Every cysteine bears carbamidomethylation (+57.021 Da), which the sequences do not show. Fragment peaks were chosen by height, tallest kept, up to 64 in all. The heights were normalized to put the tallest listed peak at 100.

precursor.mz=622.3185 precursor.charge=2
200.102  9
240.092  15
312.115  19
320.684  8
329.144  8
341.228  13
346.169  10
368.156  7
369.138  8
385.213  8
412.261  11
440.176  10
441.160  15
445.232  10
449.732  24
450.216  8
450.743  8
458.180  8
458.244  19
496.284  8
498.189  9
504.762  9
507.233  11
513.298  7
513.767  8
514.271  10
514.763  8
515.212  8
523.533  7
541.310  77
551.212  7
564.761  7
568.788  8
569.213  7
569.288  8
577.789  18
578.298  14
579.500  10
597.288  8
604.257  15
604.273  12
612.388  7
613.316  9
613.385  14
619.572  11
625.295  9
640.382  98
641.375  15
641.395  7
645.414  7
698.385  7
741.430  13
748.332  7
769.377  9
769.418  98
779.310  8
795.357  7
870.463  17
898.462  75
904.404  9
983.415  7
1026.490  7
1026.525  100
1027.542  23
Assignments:
ion	m/z
y2-18	200.102
y3-17	329.144
b3	341.228
y3	346.169
b7(2+)	385.213
b4	412.261
b8(2+)	449.732
y4-17	458.180
b9-18(2+)	504.762
b9(2+)	513.767
internal-EEQQ	515.212
b5	541.310
b10-18(2+)	568.788
b10-17(2+)	569.288
b10(2+)	577.789
y5	604.257
precursor-18(2+)	613.316
b6	640.382
b7	769.418
a8	870.463
b8	898.462
b9	1026.525
Candidates, best first:
1. RAIAEVEEQQA, probability 99%
Modifications: none
Theoretical neutral mass: 1242.6204 Da
Precursor mass error: +1.6 ppm
Backbone bonds with an ion: 8 of 10
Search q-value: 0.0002
From protein: Uncharacterized protein (NEF87_000414, A0ABY6HNR3)
Location: 74-84
Organism: Candidatus Lokiarchaeum
Measured neutral mass: 1242.622 Da

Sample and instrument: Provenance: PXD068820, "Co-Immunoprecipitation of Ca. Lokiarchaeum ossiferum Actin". The sample derives from Candidatus Lokiarchaeum ossiferum. Experimental condition: material: formaldehyde-crosslinked cell lysate; treatment: anti-Lokiactin antibody pull-down; extract: immunoprecipitation, on-bead digest. Peptides were produced with trypsin as the protease. Acquisition was done on timsTOF HT.